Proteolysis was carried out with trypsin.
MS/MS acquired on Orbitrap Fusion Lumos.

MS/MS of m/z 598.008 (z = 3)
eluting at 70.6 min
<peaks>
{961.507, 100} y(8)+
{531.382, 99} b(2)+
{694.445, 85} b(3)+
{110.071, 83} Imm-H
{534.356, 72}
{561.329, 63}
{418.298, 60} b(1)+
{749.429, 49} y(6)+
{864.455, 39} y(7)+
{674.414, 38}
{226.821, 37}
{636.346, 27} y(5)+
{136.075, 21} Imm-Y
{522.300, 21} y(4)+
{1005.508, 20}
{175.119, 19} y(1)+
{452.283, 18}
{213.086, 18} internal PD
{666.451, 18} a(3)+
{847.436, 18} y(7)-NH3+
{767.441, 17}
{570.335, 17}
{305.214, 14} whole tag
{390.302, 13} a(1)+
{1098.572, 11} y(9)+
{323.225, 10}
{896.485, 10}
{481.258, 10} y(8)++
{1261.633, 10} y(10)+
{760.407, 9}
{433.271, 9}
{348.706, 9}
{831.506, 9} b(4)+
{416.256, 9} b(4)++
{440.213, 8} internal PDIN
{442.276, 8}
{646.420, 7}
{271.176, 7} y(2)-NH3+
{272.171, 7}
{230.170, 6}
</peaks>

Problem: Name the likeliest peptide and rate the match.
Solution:
1) (tmtpro)-LIYHPDINYALR - 99%